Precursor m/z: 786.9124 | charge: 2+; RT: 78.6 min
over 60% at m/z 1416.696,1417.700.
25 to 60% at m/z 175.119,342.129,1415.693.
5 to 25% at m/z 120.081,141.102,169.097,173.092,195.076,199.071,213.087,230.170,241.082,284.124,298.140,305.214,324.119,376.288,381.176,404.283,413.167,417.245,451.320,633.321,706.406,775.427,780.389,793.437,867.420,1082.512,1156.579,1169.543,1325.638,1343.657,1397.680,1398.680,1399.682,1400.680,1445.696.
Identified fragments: 175.119 = y1, 417.245 = y3, 633.321 = y5, 780.389 = y6, 867.420 = y7, 1082.512 = y9, 1169.543 = y10, 404.283 = b1, 706.406 = b4, 793.437 = b5, 1156.579 = b8, 775.427 = b5-H2O, 376.288 = a1, 120.081 = immonium F, 305.214 = tag ion
Match: [+304.2071]-VSSQSFSEIER (near certain)
Mods: a TMTpro tag on the N-terminus
Chemical formula: C61[13C]7H110N16[15N]2O24
Calculated monoisotopic mass: 1571.8116 Da
Share of listed intensity explained: 28%
Bond coverage: 7 of 10
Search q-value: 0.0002
Observed mass: 1571.810 Da
Residues whose order the peaks leave open: S3-Q4, S7-E8, I9-E10

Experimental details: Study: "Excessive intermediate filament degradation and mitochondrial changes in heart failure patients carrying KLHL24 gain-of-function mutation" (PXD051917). Sample organism: Homo sapiens. The proteins underwent trypsin digestion. Instrument: Orbitrap Exploris 480 (fragmentation by HCD).